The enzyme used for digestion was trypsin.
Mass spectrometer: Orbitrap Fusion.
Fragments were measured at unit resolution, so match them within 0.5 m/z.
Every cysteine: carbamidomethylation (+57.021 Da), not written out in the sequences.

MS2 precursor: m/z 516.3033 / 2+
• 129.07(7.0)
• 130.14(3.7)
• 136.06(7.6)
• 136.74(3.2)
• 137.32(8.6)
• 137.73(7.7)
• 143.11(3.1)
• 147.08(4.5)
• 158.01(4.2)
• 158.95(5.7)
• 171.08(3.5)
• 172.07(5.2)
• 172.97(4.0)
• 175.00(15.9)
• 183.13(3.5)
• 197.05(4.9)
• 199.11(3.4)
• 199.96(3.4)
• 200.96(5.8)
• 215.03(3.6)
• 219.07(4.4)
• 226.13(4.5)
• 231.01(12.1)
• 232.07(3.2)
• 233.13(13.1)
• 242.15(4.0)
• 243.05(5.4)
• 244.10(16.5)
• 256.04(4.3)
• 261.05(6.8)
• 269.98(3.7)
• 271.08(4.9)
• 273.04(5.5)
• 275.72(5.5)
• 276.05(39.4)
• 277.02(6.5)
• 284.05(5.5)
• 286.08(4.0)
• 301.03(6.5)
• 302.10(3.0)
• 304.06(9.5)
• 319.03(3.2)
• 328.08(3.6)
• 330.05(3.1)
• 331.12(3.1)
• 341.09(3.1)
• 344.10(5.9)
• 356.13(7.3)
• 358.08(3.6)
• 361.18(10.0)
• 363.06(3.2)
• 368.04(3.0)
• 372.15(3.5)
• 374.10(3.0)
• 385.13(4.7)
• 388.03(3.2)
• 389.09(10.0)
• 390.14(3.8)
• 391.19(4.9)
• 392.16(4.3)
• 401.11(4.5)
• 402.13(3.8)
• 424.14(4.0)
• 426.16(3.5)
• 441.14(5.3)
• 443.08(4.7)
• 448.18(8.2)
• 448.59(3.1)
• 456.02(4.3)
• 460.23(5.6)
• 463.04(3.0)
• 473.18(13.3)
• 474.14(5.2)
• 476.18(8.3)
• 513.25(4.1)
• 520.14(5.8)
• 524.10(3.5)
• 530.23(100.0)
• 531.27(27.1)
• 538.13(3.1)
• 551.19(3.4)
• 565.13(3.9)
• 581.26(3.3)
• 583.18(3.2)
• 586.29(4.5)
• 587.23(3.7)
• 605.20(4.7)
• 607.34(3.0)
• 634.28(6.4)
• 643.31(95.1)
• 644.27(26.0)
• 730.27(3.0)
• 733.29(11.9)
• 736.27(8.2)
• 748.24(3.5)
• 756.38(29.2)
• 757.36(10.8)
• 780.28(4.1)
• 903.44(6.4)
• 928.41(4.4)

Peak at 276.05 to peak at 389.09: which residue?
They sit 113.04 apart, and that matches leucine or isoleucine (L/I) (residue mass 113.08).

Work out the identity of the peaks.
129.07 -> b2, 158.01 -> y1-NH3, 175.00 -> y1, 271.08 -> y2-NH3, 276.05 -> b3, 361.18 -> a4, 385.13 -> y3-NH3, 389.09 -> b4, 390.14 -> b4 13C, 473.18 -> y4, 474.14 -> y4 13C, 530.23 -> y5, 531.27 -> y5 13C, 643.31 -> y6, 644.27 -> y6 13C, 756.38 -> y7, 757.36 -> y7 13C, 903.44 -> y8

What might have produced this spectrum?
GAFLIGANLR (confident)